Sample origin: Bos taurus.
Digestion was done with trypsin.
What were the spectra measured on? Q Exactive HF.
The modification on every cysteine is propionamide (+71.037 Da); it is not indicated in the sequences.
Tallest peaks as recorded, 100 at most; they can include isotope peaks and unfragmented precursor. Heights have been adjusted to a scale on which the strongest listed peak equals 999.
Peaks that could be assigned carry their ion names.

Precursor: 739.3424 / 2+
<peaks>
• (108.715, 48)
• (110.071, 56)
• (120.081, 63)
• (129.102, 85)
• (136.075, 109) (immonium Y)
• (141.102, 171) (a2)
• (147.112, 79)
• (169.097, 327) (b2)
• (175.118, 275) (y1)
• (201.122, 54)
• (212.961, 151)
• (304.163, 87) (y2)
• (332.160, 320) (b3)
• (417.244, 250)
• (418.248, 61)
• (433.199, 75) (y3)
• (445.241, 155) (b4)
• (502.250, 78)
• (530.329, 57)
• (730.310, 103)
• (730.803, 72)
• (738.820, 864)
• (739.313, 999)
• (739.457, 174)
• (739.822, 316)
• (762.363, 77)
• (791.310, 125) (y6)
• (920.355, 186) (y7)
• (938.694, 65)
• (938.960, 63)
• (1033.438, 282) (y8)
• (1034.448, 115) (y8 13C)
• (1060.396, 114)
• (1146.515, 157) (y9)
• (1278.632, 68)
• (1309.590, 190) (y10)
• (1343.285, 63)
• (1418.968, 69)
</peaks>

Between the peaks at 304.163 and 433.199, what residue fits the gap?
Gap: 129.036 | Match: glutamate (E) | Residue mass: 129.043

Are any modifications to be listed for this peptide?
No modification to report.

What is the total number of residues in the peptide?
12 residues long.

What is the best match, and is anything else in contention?
PAYLLENEDEER
Match probability: 0.99

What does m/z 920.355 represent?
The peak at m/z 920.355 belongs to y7, i.e. the last 7 residues (ENEDEER), charge 1+.